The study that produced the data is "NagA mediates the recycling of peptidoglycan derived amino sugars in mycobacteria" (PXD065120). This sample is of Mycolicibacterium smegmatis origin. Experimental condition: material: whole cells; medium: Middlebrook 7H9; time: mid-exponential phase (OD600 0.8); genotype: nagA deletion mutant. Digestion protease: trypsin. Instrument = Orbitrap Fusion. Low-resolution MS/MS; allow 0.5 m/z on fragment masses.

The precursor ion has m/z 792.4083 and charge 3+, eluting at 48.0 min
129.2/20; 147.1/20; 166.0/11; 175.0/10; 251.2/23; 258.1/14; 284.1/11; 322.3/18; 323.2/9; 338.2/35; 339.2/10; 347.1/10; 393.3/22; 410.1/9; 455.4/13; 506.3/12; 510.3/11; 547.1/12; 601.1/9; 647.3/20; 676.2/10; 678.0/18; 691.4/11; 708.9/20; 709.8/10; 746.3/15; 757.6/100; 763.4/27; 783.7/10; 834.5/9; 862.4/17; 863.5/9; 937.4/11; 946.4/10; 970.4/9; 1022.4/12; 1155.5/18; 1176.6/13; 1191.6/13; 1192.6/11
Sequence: LHAALADAVPPQSGTSIVHGDYR
Match confidence: 99%
Close rivals: none
Chemical formula: C104H163N31O33 | Calculated monoisotopic mass: 2374.2030 Da | Cleavages seen: 14 of 22 | From protein: Acyl-CoA dehydrogenase FadE36 (fadE36, I7FMQ8) | Protein's organism: Mycolicibacterium smegmatis
Explained peaks:
y1 175.0
b2 251.2
b3 322.3
y2 338.2
b4 393.3
b5 506.3
y4 510.3
y5 647.3
y13(2+) 708.9
y6 746.3
y14(2+) 757.6
b8 763.4
a9 834.5
b9 862.4
b9 13C 863.5
y8 946.4
y11 1191.6
y11 13C 1192.6